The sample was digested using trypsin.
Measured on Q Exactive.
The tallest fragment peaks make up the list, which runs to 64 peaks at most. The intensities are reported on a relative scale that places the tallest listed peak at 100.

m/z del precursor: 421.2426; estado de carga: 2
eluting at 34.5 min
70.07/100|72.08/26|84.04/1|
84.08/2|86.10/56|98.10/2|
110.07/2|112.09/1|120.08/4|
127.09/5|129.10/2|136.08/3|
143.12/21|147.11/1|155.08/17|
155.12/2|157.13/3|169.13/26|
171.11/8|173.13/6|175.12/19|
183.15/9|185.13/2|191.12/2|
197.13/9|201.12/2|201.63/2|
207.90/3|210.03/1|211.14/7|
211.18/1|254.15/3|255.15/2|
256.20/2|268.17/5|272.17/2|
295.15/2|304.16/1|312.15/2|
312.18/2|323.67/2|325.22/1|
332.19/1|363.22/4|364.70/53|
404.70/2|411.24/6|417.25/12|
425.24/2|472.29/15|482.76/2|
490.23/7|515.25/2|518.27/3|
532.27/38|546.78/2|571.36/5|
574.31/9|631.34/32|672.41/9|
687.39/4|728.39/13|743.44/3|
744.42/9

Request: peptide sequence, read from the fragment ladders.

A precursor at m/z 421.2426 with charge 2+ means a neutral mass of 840.471 Da.

The y series goes from the C-terminus, and its starting value is water plus a proton (19.018):
y1 175.12: +156.10 = R
y2 304.16: +129.04 = E
y3 417.25: +113.09 = L/I
y4 532.27: +115.02 = D
y5 631.34: +99.07 = V
y6 728.39: +97.05 = P
Whole peptide (MH+) minus the last y ion: 113.09 = L/I

b series (read from the N-terminus; start 1.007, a proton):
b2 211.14: +210.13 = a gap that fits L/I + P (order open)
b4 425.24: +214.10 = a gap that fits D + V (order open)
Whole peptide (MH+, less water) minus the last b ion: 398.23 = residues not identified by this step

matched_peptide = LPVDLER; calculated_mass = 840.471 Da. The mass differences alone cannot distinguish L from I.

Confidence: 0.99
Assigned peaks: 70.07 is imm(P) | 72.08 is imm(V) | 84.04 is imm(E-H2O) | 86.10 is imm(L/I) | 112.09 is imm(R-NH3) | 169.13 is PV-CO internal | 175.12 is y1 | 183.15 is a2 | 197.13 is PV internal | 211.14 is b2 | 304.16 is y2 | 312.15 is PVD internal | 364.70 is y6²⁺ | 417.25 is y3 | 425.24 is b4 | 515.25 is y4-NH3 | 532.27 is y4 | 631.34 is y5 | 728.39 is y6